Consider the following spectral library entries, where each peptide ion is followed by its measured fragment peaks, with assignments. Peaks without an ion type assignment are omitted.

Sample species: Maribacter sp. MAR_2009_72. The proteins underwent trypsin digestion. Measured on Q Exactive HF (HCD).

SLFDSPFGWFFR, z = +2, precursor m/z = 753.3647
120.081 | 90% <Imm-F> / 159.092 | 11% <Imm-W> / 173.128 | 100% <a(2)> / 175.119 | 16% <y(1)> / 201.123 | 58% <b(2)>
217.134 | 11% <int(PF-CO)> / 245.128 | 7% <int(PF)> / 263.103 | 24% <int(FD)> / 322.186 | 7% <y(2)> / 350.133 | 11% <int(FDS)>
469.258 | 17% <y(3)> / 478.741 | 13% <y(7)^2> / 655.334 | 8% <y(4)> / 712.359 | 22% <y(5)> / 859.420 | 17% <y(6)>
956.477 | 91% <y(7)> / 1043.509 | 57% <y(8)> / 1158.535 | 40% <y(9)> / 1305.606 | 23% <y(10)>
Confidence: 0.99

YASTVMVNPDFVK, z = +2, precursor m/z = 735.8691
120.081 | 9% <Imm-F> / 129.102 | 12% <y(1)-H2O> / 136.076 | 89% <Imm-Y> / 147.113 | 15% <y(1)> / 201.123 | 8% <int(TV)>
203.122 | 8% <int(VM-CO)> / 207.113 | 75% <a(2)> / 231.117 | 8% <int(VM)> / 235.108 | 64% <b(2)> / 304.126 | 13% <b(3)-H2O>
322.137 | 13% <b(3)> / 360.155 | 17% <int(PDF)> / 393.249 | 18% <y(3)> / 405.176 | 21% <b(4)-H2O> / 459.225 | 14% <int(PDFV)>
474.198 | 9% <int(NPDF)> / 504.247 | 8% <b(5)-H2O> / 605.329 | 65% <y(5)> / 719.372 | 51% <y(6)> / 818.440 | 51% <y(7)>
949.480 | 100% <y(8)> / 1048.551 | 38% <y(9)> / 1149.594 | 16% <y(10)> / 1236.631 | 29% <y(11)>
Confidence: 0.99